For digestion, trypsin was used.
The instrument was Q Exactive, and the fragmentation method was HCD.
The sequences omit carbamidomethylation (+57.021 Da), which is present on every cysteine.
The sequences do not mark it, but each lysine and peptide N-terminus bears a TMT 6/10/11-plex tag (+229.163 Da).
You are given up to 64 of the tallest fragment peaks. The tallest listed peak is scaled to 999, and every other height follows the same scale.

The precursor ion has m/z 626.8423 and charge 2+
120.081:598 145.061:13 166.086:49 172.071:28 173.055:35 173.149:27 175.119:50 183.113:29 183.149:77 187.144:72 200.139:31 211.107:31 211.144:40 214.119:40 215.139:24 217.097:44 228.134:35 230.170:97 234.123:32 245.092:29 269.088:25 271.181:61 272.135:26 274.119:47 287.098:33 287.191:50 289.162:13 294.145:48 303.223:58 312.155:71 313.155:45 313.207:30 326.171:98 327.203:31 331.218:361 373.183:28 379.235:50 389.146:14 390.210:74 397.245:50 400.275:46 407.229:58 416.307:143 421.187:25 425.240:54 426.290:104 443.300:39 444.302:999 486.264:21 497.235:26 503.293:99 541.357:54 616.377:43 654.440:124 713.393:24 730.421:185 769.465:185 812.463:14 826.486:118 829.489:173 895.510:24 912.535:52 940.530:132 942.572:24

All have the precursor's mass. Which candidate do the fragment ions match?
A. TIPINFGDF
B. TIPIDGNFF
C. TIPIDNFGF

The answer is B, TIPIDGNFF.

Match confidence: 99%
Fragment matches: 444.302 [b2], 120.081 [immonium F], 331.218 [b1], 769.465 [b5], 416.307 [a2], 940.530 [b7], 654.440 [b4], 826.486 [b6], 426.290 [b2-H2O], 326.171 [int PID], 230.170 [cleaved tag], 183.149 [int IP-CO], 303.223 [a1], 541.357 [b3], 912.535 [a7], 166.086 [y1], 313.155 [y2], 211.144 [int IP], 173.055 [int DG], 287.098 [int DGN], 172.071 [int GN], 497.235 [int PIDGN], 145.061 [int DG-CO]